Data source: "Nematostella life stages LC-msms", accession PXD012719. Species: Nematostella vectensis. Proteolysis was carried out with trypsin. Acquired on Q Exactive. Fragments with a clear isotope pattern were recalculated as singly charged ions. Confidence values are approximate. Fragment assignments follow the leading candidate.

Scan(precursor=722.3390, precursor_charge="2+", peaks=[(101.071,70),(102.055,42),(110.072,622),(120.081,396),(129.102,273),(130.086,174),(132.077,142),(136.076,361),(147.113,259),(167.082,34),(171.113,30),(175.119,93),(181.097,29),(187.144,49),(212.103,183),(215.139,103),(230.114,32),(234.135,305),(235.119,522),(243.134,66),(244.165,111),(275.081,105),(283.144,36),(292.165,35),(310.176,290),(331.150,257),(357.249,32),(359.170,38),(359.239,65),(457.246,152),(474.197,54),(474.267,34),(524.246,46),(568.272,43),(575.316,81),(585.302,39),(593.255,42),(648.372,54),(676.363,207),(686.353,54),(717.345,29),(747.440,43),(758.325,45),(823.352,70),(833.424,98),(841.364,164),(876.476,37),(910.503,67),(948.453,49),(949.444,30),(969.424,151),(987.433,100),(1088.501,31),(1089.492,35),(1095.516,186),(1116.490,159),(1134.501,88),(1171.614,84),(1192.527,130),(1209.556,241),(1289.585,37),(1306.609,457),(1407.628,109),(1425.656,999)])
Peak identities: 147.113 y1 +K | 310.176 y2 +Y | 457.246 y3 +F | 585.302 y4 +Q | 686.353 y5 +T | 833.424 y6 +F | 948.453 y7 +D | 1095.516 y8 +F | 1209.556 y9 +N | 1306.609 y10 +P | 235.119 b2 +HP | 758.325 b6 | 987.433 b8 +TQ | 1134.501 b9 +F | 129.102 y1-H2O | 130.086 y1-NH3 | 292.165 y2-H2O | 568.272 y4-NH3 | 1192.527 y9-NH3 | 1289.585 y10-NH3 | 331.150 b3-H2O | 841.364 b7-H2O | 969.424 b8-H2O | 1116.490 b9-H2O | 212.103 internal PN | 230.114 internal TQ | 359.170 internal PNF | 474.197 internal PNFD | 101.071 immonium Q | 110.072 immonium H | 120.081 immonium F | 136.076 immonium Y
Possible peptides:
  HPNFDFTQFYK - very strong
PTMs: none
Calculated mass: 1442.6619 Da
Precursor mass error: +1.1 ppm
Backbone bonds with an ion: 10 of 10
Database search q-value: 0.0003
Species: Nematostella vectensis
Neutral mass: 1442.663 Da